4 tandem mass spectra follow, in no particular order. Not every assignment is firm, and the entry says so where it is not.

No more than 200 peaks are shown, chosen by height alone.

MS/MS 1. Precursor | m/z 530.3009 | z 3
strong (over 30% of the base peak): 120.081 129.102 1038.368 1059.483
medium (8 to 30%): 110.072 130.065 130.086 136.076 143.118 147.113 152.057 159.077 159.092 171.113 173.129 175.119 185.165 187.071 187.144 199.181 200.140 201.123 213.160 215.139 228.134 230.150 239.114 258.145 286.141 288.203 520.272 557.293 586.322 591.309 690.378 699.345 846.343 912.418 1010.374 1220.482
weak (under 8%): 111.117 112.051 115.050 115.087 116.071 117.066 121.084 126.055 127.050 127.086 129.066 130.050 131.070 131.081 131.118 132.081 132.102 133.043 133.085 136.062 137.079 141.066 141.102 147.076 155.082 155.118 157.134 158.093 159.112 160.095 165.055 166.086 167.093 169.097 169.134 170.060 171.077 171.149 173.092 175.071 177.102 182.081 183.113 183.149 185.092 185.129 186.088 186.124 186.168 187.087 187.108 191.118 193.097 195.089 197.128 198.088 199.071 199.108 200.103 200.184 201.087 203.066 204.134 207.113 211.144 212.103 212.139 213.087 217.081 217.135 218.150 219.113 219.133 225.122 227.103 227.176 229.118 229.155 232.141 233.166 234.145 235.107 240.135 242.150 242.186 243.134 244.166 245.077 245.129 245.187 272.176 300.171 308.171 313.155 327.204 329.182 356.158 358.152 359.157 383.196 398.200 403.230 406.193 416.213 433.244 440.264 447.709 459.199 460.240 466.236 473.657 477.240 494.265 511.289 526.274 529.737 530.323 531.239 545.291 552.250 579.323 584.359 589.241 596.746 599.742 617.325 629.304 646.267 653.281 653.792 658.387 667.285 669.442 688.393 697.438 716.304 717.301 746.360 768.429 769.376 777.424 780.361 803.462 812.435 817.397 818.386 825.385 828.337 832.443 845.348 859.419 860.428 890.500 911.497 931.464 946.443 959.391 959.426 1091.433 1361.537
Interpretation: (cam)-SLASLGLSLVASGGTAK [moderate]
Observed mass: 1587.881 Da
Assigned peaks: 147.113 = y1, 218.150 = y2, 433.244 = y5, 520.272 = y6, 591.309 = y7, 690.378 = y8, 803.462 = y9, 890.500 = y10, 258.145 = b2, 329.182 = b3, 416.213 = b4, 586.322 = b6, 129.102 = y1-H2O, 130.086 = y1-NH3, 200.140 = y2-H2O, 201.123 = y2-NH3, 240.135 = b2-H2O, 398.200 = b4-H2O, 511.289 = b5-H2O, 768.429 = b8-H2O, 117.066 = a1, 230.150 = a2

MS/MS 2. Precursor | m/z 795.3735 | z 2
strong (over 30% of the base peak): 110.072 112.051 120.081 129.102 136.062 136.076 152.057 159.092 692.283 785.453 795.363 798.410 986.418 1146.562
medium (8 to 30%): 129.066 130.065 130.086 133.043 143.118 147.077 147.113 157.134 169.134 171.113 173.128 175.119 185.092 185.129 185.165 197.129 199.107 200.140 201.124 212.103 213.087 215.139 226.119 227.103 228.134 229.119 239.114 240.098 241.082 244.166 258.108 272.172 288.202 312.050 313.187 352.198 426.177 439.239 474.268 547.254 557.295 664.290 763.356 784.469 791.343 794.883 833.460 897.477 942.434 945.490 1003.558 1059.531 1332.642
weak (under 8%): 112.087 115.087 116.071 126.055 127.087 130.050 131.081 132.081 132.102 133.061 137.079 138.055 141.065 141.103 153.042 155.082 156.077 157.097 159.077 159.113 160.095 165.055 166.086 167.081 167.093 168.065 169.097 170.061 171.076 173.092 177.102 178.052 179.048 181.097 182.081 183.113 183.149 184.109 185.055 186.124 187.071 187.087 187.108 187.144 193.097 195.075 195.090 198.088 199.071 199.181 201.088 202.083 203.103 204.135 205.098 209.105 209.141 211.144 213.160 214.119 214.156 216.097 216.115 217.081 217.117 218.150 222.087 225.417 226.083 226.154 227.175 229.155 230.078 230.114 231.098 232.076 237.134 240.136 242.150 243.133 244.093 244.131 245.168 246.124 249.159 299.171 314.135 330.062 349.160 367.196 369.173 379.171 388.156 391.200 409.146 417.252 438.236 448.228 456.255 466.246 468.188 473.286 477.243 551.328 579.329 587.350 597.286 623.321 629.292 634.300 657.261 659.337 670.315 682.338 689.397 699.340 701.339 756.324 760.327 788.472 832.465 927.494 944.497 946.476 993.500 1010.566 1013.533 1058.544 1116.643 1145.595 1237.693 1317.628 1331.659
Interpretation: EQWSNC(cam)PTIGQ(deam)IR [very high]
Calculated mass: 1588.7304 Da | Precursor mass error: +1.3 ppm | Protein match: Cathepsin B (Ctsb, P10605) | Observed mass: 1588.732 Da
Assigned peaks: 175.119 = y1, 288.202 = y2, 417.252 = y3, 474.268 = y4, 587.350 = y5, 785.453 = y7, 945.490 = y8, 1059.531 = y9, 1146.562 = y10, 1332.642 = y11, 258.108 = b2, 456.255 = y4-H2O, 240.098 = b2-H2O, 241.082 = b2-NH3, 426.177 = b3-H2O, 230.114 = a2, 112.087 = R-NH3 immonium, 133.043 = C(cam) immonium, 159.092 = W immonium, 160.095 = W immonium isotope

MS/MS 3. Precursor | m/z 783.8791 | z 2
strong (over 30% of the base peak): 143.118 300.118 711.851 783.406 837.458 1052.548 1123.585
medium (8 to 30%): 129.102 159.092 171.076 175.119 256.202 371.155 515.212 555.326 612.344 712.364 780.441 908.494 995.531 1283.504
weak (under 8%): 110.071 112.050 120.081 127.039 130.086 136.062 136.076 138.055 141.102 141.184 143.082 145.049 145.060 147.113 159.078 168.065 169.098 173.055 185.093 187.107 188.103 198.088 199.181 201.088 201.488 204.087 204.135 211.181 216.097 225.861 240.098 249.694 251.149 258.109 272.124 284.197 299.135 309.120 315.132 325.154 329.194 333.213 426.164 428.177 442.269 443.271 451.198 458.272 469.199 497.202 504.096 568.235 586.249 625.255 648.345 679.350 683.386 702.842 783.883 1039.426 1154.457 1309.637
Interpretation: GSP(ox)GEAGSAGPAGPP(ox)GLR [moderate]
Observed mass: 1565.744 Da
Assigned peaks: 175.119 = y1, 458.272 = y4, 555.326 = y5, 612.344 = y6, 683.386 = y7, 780.441 = y8, 837.458 = y9, 908.494 = y10, 995.531 = y11, 1052.548 = y12, 1123.585 = y13, 1309.637 = y15, 711.851 = y16²⁺, 145.060 = b2, 258.109 = b3, 315.132 = b4, 515.212 = b6, 702.842 = y16-H2O²⁺, 240.098 = b3-H2O, 426.164 = b5-H2O, 497.202 = b6-H2O, 783.883 = prec²⁺, 141.102 = int. PA-CO, 143.082 = int. P(ox)G-CO, 159.078 = int. SA, 169.098 = int. PA, 171.076 = int. P(ox)G, 198.088 = int. AGS-H2O, 201.088 = int. SP(ox), 216.097 = int. AGS, 300.118 = int. P(ox)GE, 325.154 = int. GPP(ox)G, 371.155 = int. P(ox)GEA, 428.177 = int. P(ox)GEAG

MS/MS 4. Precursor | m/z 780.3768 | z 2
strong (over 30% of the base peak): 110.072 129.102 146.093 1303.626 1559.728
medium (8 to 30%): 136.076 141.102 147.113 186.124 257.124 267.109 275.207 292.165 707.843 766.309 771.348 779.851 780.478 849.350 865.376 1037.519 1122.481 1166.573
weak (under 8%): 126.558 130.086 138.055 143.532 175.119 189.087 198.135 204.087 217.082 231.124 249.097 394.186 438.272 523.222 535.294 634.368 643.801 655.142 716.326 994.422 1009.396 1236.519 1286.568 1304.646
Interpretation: (cam)-AQHEDQVEQYKK [low]
Observed mass: 1558.739 Da
Assigned peaks: 147.113 = y1, 275.207 = y2, 438.272 = y3, 1037.519 = y8, 1166.573 = y9, 1303.626 = y10, 257.124 = b2, 394.186 = b3, 523.222 = b4, 766.309 = b6, 865.376 = b7, 994.422 = b8, 1122.481 = b9, 129.102 = y1-H2O, 130.086 = y1-NH3, 643.801 = y10-NH3²⁺, 707.843 = y11-NH3²⁺, 249.097 = int. HE-H2O, 267.109 = int. HE, 292.165 = int. YK, 110.072 = H immonium, 136.076 = Y immonium

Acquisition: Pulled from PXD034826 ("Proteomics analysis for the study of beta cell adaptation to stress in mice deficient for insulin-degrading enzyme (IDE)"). Organism: Mus musculus. Digestion enzyme: trypsin. The data come from timsTOF. Where isotope peaks gave a fragment's charge, it was converted to its singly charged m/z.